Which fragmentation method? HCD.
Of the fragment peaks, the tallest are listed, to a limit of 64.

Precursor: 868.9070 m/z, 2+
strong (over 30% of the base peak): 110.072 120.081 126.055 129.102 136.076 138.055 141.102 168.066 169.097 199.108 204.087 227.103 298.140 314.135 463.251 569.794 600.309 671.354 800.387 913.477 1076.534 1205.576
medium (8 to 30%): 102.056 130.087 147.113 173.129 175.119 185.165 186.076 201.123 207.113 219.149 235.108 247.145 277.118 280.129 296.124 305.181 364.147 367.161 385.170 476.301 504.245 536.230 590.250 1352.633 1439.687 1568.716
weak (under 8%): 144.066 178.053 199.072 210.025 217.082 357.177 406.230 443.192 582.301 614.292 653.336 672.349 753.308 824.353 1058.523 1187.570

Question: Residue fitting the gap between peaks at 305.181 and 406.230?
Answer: Peak-to-peak difference 101.049; matches threonine (T), residue mass 101.048.

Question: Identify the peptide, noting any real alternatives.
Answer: APESFEYIEAHGTGTK, 99%

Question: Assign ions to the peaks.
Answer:
b2	169.097
a2	141.102
int(PE)	227.103
y5	463.251
immonium F	120.081
immonium Y	136.076
y6	600.309
int(PES)	314.135
y8	800.387
y7	671.354
y10	1076.534
immonium H	110.072
b3	298.140
y9	913.477
int(PE-CO)	199.108
y11	1205.576
y1-H2O	129.102
y13	1439.687
int(PES-H2O)	296.124
immonium E	102.056
y1	147.113
y12	1352.633
b4-H2O	367.161
b3-H2O	280.129
y3	305.181
y1-NH3	130.087
int(PESFE)	590.250
int(SF)	235.108
int(ESF)	364.147
b4	385.170
int(FE)	277.118
y14	1568.716
int(SF-CO)	207.113
y4	406.230
y7-H2O	653.336
a4	357.177
int(ES)	217.082
b7	824.353
y11-H2O	1187.570
int(PESFEY)	753.308
int(ES-H2O)	199.072
y6-H2O	582.301
y10-H2O	1058.523

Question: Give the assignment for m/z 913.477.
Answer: You are looking at y9 at m/z 913.477, which corresponds to the last 9 residues (IEAHGTGTK), charge 1+.

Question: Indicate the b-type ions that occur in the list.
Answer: b2, b3, b4 and b7.